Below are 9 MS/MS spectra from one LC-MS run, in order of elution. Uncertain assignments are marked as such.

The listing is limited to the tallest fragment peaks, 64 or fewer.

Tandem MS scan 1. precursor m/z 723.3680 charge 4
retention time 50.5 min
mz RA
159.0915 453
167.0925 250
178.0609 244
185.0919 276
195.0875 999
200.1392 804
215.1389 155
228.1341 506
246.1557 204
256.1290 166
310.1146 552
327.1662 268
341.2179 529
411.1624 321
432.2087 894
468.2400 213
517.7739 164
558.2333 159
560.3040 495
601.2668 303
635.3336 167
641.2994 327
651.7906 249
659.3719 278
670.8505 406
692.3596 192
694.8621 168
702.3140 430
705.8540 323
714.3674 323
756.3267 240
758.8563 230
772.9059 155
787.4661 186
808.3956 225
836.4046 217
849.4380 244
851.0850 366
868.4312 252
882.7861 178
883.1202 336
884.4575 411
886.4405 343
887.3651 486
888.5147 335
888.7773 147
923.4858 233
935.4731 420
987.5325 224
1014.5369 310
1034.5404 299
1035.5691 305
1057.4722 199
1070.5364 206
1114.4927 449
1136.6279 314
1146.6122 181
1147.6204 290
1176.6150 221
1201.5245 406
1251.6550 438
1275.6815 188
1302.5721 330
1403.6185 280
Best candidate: NLLPSRQFGYVVLTTSGGIMDHEEAR
Assignment confidence: 99%
Alternatives: none in contention
Intensity explained: 32%
Precursor neutral mass: 2889.443 Da
Interpreted peaks: 200.1392 -> a2 | 341.2179 -> b3 | 228.1341 -> b2 | 887.3651 -> y7 | 1114.4927 -> y10 | 702.3140 -> y13^2+ | 1201.5245 -> y11 | 1302.5721 -> y12 | 641.2994 -> y5 | 601.2668 -> y11^2+ | 1403.6185 -> y13 | 651.7906 -> y12^2+ | 756.3267 -> y6 | 758.8563 -> y14^2+ | 808.3956 -> y15^2+ | 1176.6150 -> b10 | 246.1557 -> y2 | 1057.4722 -> y9 | 1275.6815 -> b11

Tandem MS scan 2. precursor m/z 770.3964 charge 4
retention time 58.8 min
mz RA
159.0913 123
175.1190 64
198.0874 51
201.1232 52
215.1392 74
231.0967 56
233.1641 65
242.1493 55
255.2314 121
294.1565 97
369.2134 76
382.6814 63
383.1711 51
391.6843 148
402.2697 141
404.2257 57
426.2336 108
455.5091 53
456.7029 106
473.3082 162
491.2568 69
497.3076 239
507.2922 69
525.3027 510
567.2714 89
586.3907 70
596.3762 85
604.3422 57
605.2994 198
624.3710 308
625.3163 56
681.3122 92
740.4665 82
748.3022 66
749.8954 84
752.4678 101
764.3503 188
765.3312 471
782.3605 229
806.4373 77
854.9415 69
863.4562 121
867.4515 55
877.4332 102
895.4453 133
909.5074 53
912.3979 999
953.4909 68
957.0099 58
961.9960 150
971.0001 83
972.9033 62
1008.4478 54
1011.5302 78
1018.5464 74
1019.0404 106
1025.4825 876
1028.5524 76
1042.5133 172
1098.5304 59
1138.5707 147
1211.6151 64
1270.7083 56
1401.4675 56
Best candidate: (+57.02)-VHC(+57.02)LNTLFSKLQINQSIIFC(+57.02)NSTQR
Assignment confidence: 50%
Alternatives: VH(+57.02)C(+57.02)LNTLFSKLQINQSIIFC(+57.02)NSTQR (20%); none of these (30%)
Too few site-determining ions to place the modification firmly.
Precursor neutral mass: 3077.556 Da
Interpreted peaks for the first candidate: 912.3979 -> y7 | 1025.4825 -> y8 | 765.3312 -> y6 | 782.3605 -> b6 | 605.2994 -> y5 | 764.3503 -> b6-H2O | 1042.5133 -> b8 | 961.9960 -> b16-H2O^2+ | 391.6843 -> b6^2+ | 1138.5707 -> y9 | 895.4453 -> b7 | 863.4562 -> b14^2+ | 456.7029 -> y7^2+ | 1019.0404 -> y17^2+ | 877.4332 -> b7-H2O | 294.1565 -> b2 | 681.3122 -> b5 | 567.2714 -> b4 | 749.8954 -> b12^2+ | 971.0001 -> b16^2+ | 806.4373 -> b13^2+ | 1018.5464 -> b17-H2O^2+ | 215.1392 -> TL internal | 491.2568 -> y4 | 748.3022 -> y6-NH3 | 175.1190 -> y1 | 382.6814 -> b6-H2O^2+ | 404.2257 -> y3 | 867.4515 -> a7 | 242.1493 -> LQ internal | 1008.4478 -> y8-NH3 | 201.1232 -> SI internal | 383.1711 -> y6^2+

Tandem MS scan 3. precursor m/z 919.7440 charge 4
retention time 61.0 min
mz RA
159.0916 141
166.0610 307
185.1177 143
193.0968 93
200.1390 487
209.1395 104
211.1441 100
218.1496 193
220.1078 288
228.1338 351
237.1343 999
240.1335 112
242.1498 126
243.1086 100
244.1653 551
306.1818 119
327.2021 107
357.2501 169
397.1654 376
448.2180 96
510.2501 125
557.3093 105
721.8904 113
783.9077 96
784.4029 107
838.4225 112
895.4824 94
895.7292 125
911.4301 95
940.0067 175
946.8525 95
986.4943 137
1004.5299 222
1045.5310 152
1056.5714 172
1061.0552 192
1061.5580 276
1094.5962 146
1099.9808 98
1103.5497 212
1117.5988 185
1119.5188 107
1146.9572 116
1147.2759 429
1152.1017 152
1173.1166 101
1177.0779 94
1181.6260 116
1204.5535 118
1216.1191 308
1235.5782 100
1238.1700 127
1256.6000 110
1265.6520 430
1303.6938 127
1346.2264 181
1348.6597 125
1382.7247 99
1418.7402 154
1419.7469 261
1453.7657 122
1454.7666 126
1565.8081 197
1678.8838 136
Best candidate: VHC(+57.02)LNTLFSKLQINQSIIFC(+57.02)NSTQRVELLAK selected as M+1
Assignment confidence: 90%
Alternatives: none in contention
Intensity explained: 36%
Protein's organism: Drosophila melanogaster
Precursor neutral mass: 3674.947 Da (M+1 peak)
Interpreted peaks: 237.1343 -> b2 | 200.1390 -> y2-H2O | 397.1654 -> b3 | 1061.5580 -> y18^2+ isotope | 1419.7469 -> y12 isotope | 1565.8081 -> y13 | 218.1496 -> y2 | 1061.0552 -> y18^2+ | 1117.5988 -> y19^2+ | 940.0067 -> y16^2+ | 1418.7402 -> y12 | 1678.8838 -> y14 | 1238.1700 -> y21^2+ | 510.2501 -> b4 | 1181.6260 -> y20^2+ | 838.4225 -> b7 | 209.1395 -> a2 | 1173.1166 -> y20-NH3^2+

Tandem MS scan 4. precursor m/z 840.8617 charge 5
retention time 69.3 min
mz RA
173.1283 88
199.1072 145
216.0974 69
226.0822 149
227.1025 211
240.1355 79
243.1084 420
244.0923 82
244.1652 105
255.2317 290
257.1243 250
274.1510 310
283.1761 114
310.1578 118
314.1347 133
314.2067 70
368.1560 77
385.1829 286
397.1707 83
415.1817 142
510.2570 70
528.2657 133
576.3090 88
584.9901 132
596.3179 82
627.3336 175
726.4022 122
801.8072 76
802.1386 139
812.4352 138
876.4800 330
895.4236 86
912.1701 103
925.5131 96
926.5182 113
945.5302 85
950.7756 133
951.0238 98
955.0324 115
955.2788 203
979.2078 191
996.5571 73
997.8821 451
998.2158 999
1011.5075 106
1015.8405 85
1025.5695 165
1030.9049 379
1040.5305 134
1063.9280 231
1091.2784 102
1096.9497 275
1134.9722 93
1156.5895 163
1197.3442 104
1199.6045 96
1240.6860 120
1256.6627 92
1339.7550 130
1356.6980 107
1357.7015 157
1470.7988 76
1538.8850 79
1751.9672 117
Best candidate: AANQPESTIVVVGTVTDDARLLVVPK(+57.02)LTVC(+57.02)ALHVTQTAR
Assignment confidence: 35%
Alternatives: none of these (65%)
Precursor neutral mass: 4199.272 Da
Interpreted peaks: 998.2158 -> y27^3+ isotope | 997.8821 -> y27^3+ | 1030.9049 -> y28^3+ | 876.4800 -> y15^2+ | 385.1829 -> b4 | 1096.9497 -> y30^3+ | 257.1243 -> b3 | 1063.9280 -> y29^3+ | 627.3336 -> PESTIV internal | 1156.5895 -> y10 | 1357.7015 -> y12 isotope | 415.1817 -> PEST internal | 802.1386 -> y21^3+ isotope | 812.4352 -> y7 | 314.1347 -> PES internal | 528.2657 -> PESTI internal | 1751.9672 -> y15 | 926.5182 -> y8 isotope | 1356.6980 -> y12 | 1011.5075 -> b10 | 1197.3442 -> y33^3+ | 912.1701 -> y24^3+ | 925.5131 -> y8 | 576.3090 -> y5 | 368.1560 -> b4-NH3 | 801.8072 -> y21^3+ | 996.5571 -> y9 | 314.2067 -> TIV internal

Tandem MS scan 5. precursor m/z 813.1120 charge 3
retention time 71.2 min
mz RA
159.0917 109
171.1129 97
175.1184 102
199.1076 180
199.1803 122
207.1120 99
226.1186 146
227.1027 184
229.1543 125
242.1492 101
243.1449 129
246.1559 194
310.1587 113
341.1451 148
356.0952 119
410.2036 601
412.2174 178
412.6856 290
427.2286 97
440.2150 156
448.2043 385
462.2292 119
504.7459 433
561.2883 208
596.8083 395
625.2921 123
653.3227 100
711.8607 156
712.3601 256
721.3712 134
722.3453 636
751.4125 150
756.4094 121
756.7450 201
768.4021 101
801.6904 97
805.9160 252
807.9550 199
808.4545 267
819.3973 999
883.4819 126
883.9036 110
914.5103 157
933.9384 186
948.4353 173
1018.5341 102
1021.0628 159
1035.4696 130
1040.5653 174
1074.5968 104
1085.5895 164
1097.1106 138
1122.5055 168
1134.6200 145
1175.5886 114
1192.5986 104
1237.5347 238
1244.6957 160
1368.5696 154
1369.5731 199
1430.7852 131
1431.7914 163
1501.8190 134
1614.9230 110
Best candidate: GLPENVNVIAWGLSLERPTMIK
Assignment confidence: 90%
Alternatives: none in contention
Intensity explained: 19%
Protein's organism: Drosophila melanogaster
Precursor neutral mass: 2436.314 Da
Interpreted peaks: 808.4545 -> y14^2+ isotope | 756.7450 -> y20^3+ isotope | 807.9550 -> y14^2+ | 1085.5895 -> y19^2+ | 1431.7914 -> y12 isotope | 1244.6957 -> y11 | 1021.0628 -> y18^2+ | 914.5103 -> y16^2+ | 751.4125 -> y13^2+ | 1501.8190 -> y13 | 1430.7852 -> y12 | 756.4094 -> y20^3+ | 159.0917 -> Imm-W | 1074.5968 -> y9 | 171.1129 -> b2

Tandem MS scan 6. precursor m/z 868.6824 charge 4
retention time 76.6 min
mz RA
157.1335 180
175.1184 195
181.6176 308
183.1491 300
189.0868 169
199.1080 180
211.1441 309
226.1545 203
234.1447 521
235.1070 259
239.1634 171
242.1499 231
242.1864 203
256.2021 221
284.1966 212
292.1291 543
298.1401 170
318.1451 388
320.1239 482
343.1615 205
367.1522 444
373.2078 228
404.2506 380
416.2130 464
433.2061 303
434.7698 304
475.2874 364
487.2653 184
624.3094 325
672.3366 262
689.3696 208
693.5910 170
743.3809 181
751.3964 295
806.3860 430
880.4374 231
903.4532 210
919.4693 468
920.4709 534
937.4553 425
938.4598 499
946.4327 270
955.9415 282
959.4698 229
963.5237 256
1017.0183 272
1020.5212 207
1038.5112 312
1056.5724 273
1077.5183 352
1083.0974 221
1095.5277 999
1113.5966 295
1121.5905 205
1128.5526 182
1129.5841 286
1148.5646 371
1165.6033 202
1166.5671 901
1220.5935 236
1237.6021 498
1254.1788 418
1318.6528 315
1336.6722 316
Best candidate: (+57.02)-DFIKNMITGTSQADC(+57.02)AVLIVAAGTGEFEAGISK
Assignment confidence: 70%
Alternatives: none of these (30%)
Precursor neutral mass: 3470.700 Da
Interpreted peaks: 1095.5277 -> y11 | 1166.5671 -> y12 | 292.1291 -> a2 | 920.4709 -> b7 isotope | 234.1447 -> y2 | 938.4598 -> y9 isotope | 1237.6021 -> y13 | 320.1239 -> b2 | 919.4693 -> b7 | 806.3860 -> b6 | 937.4553 -> y9 | 404.2506 -> y4 | 1148.5646 -> y12-H2O | 475.2874 -> y5 | 624.3094 -> b11-H2O^2+ | 1336.6722 -> y14 | 1318.6528 -> y14-H2O | 1038.5112 -> y10 | 433.2061 -> b3 | 751.3964 -> y7 | 946.4327 -> b17-H2O^2+ | 242.1499 -> VAA internal | 880.4374 -> y8 | 373.2078 -> ITGT internal | 284.1966 -> AVL internal | 1020.5212 -> b8 | 242.1864 -> IK internal | 487.2653 -> IKNM internal | 189.0868 -> TS internal

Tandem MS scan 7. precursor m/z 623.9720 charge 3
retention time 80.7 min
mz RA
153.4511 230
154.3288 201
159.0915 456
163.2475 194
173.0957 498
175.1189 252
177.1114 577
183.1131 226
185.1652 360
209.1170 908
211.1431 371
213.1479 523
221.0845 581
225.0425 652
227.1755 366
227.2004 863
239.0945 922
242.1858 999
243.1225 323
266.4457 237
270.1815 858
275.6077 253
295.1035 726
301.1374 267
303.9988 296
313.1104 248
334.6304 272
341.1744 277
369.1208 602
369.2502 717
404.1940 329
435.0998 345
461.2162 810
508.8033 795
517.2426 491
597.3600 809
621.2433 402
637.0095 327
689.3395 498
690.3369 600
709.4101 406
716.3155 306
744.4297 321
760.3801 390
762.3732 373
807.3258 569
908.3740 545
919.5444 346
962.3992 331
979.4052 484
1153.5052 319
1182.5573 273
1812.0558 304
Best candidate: (+57.02)-LVVLDFFATWC(+57.02)GPC(+57.02)K
Assignment confidence: 70%
Alternatives: none of these (30%)
Precursor neutral mass: 1868.894 Da
Interpreted peaks: 242.1858 -> a2 | 270.1815 -> b2 | 461.2162 -> y4 | 597.3600 -> b5 | 369.2502 -> b3 | 807.3258 -> y6 | 908.3740 -> y7 | 979.4052 -> y8 | 159.0915 -> Imm-W | 621.2433 -> y5 | 962.3992 -> y8-NH3 | 404.1940 -> y3 | 744.4297 -> b6

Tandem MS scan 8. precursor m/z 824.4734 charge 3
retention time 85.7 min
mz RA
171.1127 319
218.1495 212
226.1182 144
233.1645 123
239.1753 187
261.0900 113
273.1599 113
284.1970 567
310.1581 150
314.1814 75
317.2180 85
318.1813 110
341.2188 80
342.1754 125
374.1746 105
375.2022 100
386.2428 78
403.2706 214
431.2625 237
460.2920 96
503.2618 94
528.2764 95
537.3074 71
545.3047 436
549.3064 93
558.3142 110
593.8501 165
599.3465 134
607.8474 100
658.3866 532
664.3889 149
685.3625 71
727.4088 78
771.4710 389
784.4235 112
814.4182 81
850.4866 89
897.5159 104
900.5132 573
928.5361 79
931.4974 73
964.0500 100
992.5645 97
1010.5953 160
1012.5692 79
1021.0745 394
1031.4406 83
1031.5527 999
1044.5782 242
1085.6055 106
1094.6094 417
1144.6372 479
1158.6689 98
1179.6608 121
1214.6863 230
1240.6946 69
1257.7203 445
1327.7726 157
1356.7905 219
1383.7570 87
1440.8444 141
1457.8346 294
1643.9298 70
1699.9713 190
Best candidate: IGLFGGAGVGK(+57.02)TVLIMELINNVAK
Assignment confidence: 75%
Alternatives: none of these (25%)
Precursor neutral mass: 2470.398 Da
Interpreted peaks: 1031.5527 -> y9 | 900.5132 -> y8 | 284.1970 -> b3 | 658.3866 -> y6 | 1144.6372 -> y10 | 1257.7203 -> y11 | 545.3047 -> b6 | 1094.6094 -> y21^2+ | 1021.0745 -> b20^2+ | 771.4710 -> y7 | 171.1127 -> b2 | 1457.8346 -> y13 | 431.2625 -> b4 | 1214.6863 -> b13 | 1356.7905 -> y12 | 403.2706 -> a4 | 218.1495 -> y2 | 1699.9713 -> y15 | 1327.7726 -> b14 | 664.3889 -> b14^2+ | 1440.8444 -> b15 | 342.1754 -> INN internal | 1179.6608 -> y23^2+ | 261.0900 -> ME internal | 318.1813 -> GLF internal | 558.3142 -> b12^2+ | 1085.6055 -> y21-H2O^2+ | 374.1746 -> IME internal | 607.8474 -> b13^2+ | 964.0500 -> b19^2+ | 375.2022 -> GLFG internal | 992.5645 -> y19^2+ | 528.2764 -> y5-NH3 | 549.3064 -> b12-H2O^2+ | 850.4866 -> y15^2+ | 317.2180 -> y3 | 341.2188 -> LIN internal | 1012.5692 -> b20-NH3^2+ | 928.5361 -> y17^2+ | 386.2428 -> y7^2+ | 1240.6946 -> y11-NH3

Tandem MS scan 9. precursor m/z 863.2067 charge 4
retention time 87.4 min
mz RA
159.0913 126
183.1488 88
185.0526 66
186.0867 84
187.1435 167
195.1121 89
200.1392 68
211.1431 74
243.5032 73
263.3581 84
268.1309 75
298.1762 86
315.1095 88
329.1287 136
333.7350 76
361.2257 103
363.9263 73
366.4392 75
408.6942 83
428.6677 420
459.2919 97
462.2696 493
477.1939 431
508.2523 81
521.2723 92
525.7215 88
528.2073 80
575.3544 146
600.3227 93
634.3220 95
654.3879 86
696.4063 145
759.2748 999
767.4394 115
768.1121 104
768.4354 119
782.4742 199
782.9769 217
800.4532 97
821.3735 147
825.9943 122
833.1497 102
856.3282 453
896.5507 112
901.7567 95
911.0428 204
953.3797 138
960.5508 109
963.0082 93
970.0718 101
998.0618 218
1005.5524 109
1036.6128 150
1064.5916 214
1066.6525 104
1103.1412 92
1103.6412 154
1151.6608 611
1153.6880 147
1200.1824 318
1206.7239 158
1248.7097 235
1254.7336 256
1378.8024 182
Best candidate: WEDPC(+57.02)APPPPPPLPTSAFLATGLGYLKLPAFK selected as M+1
Assignment confidence: 90%
Alternatives: none in contention
Intensity explained: 50%
Protein's organism: Drosophila melanogaster
Precursor neutral mass: 3448.798 Da (M+1 peak)
Interpreted peaks: 759.2748 -> b6 | 1151.6608 -> y22^2+ | 462.2696 -> y4 | 856.3282 -> b7 | 1200.1824 -> y23^2+ | 1248.7097 -> y24^2+ | 998.0618 -> y19^2+ | 1378.8024 -> y13 | 1206.7239 -> y11 | 1103.6412 -> y21^2+ isotope | 1036.6128 -> y9 | 575.3544 -> y5 | 953.3797 -> b8 | 329.1287 -> PC(+57.02)A internal | 159.0913 -> Imm-W | 768.1121 -> y22^3+ | 800.4532 -> y23^3+ | 1103.1412 -> y21^2+ | 195.1121 -> PP internal | 183.1488 -> PL-CO internal | 654.3879 -> y12^2+ | 528.2073 -> b4 | 211.1431 -> PL internal

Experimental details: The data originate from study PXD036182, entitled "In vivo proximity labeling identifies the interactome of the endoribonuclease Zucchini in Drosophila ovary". The biological material was derived from Drosophila melanogaster. Experimental condition: material: ovary; extract: streptavidin-enriched biotinylated peptides. The protease here was trypsin. Mass spectrometer: Orbitrap Eclipse. Fragmentation method: HCD.